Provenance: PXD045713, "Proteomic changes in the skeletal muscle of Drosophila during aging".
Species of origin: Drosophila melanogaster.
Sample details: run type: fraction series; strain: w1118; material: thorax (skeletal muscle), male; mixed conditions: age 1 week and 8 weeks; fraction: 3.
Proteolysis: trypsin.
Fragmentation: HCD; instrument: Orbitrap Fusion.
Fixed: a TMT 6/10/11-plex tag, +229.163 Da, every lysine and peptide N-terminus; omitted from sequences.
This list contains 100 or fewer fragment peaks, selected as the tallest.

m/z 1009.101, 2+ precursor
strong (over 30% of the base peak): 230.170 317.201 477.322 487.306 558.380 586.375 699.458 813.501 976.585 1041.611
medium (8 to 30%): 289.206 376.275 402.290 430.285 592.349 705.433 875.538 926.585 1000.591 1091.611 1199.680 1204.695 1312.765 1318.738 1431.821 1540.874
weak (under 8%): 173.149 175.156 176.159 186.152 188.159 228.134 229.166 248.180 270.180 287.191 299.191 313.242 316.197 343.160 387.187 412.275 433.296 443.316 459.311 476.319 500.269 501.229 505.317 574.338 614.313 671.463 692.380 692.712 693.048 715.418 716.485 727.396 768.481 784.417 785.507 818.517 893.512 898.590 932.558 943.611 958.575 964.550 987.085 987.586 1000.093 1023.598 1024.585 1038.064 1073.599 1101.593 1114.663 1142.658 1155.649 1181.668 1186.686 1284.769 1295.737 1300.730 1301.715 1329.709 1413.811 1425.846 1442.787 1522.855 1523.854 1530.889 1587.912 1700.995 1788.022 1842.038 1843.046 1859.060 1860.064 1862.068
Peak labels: y(2)+ (477.32), cleaved tag (230.17), b(4)+ (586.38), b(3)+ (487.31), b(6)+ (813.50), y(7)+ (976.59), b(5)+ (699.46), b(1)+ (317.20), b(8)+ (1041.61), a(4)+ (558.38), y(1)+ (376.28), y(3)+ (592.35), y(4)+ (705.43), b(2)+ (430.29), y(8)+ (1091.61), y(6)+ (875.54), b(7)+ (926.59), y(10)+ (1318.74), y(11)+ (1431.82), a(2)+ (402.29), b(13)+ (1540.87), p-NH3++ (1000.59), b(10)+ (1199.68), y(9)+ (1204.70), a(1)+ (289.21), b(11)+ (1312.77), y(5)+ (818.52), p-H2O++ (1000.09), b(9)+ (1142.66), y(13)+ (1587.91), a(5)+ (671.46), a(11)+ (1284.77), a(6)+ (785.51), a(3)+ (459.31), a(7)+ (898.59), internal LN (228.13), b(12)+ (1425.85), y(7)-H2O+ (958.58), b(8)-NH3+ (1024.59), b(2)-H2O+ (412.28), y(8)-H2O+ (1073.60), y(10)-NH3+ (1301.72), internal LDTG (387.19), y(3)-H2O+ (574.34), y(14)+ (1701.00), b(10)-H2O+ (1181.67), b(13)-NH3+ (1523.85), y(12)+ (1530.89), y(11)-H2O+ (1413.81), y(10)-H2O+ (1300.73), internal NLD (343.16), b(8)-H2O+ (1023.60), b(11)-NH3+ (1295.74), y(9)-H2O+ (1186.69), internal LGV (270.18), a(9)+ (1114.66), b(13)-H2O+ (1522.86)
Best candidate: SLGVLNLDTGLLDTK (prob. 0.99)
PTMs: only the fixed ones | Calculated monoisotopic mass: 2016.1873 Da | Matched intensity: 90% | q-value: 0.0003 | Source protein: Protein 4.1 homolog (cora, Q9V8R9) | Order not shown by the fragments: none